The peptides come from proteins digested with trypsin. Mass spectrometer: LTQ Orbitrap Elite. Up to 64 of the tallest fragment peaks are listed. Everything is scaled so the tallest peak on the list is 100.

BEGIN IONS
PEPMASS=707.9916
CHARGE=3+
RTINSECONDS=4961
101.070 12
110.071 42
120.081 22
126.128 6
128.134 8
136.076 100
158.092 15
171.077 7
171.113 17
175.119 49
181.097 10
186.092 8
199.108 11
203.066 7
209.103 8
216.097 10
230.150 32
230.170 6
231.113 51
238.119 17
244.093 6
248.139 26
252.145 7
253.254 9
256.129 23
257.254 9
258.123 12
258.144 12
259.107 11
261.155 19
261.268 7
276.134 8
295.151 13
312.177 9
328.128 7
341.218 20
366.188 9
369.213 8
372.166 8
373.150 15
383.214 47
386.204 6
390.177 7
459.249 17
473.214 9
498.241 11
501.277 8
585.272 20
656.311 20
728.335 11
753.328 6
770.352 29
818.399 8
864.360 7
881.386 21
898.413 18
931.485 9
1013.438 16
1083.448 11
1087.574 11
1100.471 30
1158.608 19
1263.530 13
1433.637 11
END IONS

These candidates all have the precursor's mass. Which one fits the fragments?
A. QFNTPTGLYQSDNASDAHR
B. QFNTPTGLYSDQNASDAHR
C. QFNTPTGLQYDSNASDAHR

Pick B, QFNTPTGLYSDQNASDAHR.

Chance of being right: 0.99
Peak assignments:
* 101.07 = a1
* 110.07 = imm. H
* 120.08 = imm. F
* 136.08 = imm. Y
* 158.09 = y1-NH3
* 171.11 = internal GL
* 175.12 = y1
* 181.10 = internal TP-H2O
* 199.11 = internal TP
* 203.07 = internal SD
* 209.10 = internal AH
* 216.10 = internal NT
* 238.12 = internal PTG-H2O
* 244.09 = internal DQ
* 248.14 = a2
* 256.13 = internal PTG
* 258.12 = b2-H2O
* 259.11 = b2-NH3
* 276.13 = b2
* 295.15 = y2-NH3
* 312.18 = y2
* 366.19 = y3-NH3
* 369.21 = internal PTGL
* 372.17 = b3-H2O
* 373.15 = b3-NH3
* 383.21 = y3
* 390.18 = b3
* 473.21 = b4-H2O
* 498.24 = y4
* 585.27 = y5
* 656.31 = y6
* 728.34 = b7-H2O
* 753.33 = y7-NH3
* 770.35 = y7
* 881.39 = y8-NH3
* 898.41 = y8
* 1013.44 = y9
* 1083.45 = y10-NH3
* 1100.47 = y10
* 1263.53 = y11
* 1433.64 = y13